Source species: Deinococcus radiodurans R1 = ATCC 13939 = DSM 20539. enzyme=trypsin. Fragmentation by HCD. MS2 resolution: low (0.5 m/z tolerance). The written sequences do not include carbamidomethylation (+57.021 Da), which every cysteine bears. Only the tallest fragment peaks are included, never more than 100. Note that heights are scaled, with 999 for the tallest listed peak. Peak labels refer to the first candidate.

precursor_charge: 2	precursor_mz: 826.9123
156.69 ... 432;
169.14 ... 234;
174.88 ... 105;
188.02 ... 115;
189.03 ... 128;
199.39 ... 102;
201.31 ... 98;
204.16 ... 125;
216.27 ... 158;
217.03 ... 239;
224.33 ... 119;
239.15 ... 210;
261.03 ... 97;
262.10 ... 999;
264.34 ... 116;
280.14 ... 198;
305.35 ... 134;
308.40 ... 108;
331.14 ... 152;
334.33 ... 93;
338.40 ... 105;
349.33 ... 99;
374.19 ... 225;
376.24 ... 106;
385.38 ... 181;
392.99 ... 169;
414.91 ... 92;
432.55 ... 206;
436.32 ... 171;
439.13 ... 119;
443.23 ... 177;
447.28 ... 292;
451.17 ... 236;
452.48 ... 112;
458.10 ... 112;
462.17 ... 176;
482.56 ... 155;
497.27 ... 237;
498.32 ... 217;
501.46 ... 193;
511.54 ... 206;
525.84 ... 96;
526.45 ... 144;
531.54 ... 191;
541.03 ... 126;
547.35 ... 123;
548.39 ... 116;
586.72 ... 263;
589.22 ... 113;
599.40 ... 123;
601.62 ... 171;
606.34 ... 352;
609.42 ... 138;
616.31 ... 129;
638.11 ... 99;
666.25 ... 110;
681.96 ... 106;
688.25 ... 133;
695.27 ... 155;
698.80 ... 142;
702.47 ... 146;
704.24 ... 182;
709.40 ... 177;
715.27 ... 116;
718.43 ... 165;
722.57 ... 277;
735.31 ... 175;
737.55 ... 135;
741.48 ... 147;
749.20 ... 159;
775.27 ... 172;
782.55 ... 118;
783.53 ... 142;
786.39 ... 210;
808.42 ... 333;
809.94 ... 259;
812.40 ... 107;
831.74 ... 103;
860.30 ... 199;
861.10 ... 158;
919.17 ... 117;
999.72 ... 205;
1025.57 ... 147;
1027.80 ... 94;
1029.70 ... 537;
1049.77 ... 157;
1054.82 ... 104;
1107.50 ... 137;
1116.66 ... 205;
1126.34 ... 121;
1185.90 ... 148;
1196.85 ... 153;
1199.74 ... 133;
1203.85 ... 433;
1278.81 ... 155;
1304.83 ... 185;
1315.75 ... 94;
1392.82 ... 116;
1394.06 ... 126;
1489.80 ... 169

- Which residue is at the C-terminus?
  Lysine [K].

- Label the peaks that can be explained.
  204.16 → y2
262.10 → b2
305.35 → y3
331.14 → b3-H2O
376.24 → y4
447.28 → y5
606.34 → b6-H2O
704.24 → b7-NH3
718.43 → y8
1029.70 → y11
1116.66 → y12
1203.85 → y13
1304.83 → y14

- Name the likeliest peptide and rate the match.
  M[+15.9949]NSTSSPTIAVTAATGK (confidence 99%)

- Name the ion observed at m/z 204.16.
  m/z 204.16 represents y2, namely the last 2 residues (GK), charge 1+.

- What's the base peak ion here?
  The peak at m/z 262.10 comes from b2, that is, the first 2 residues (MN), charge 1+.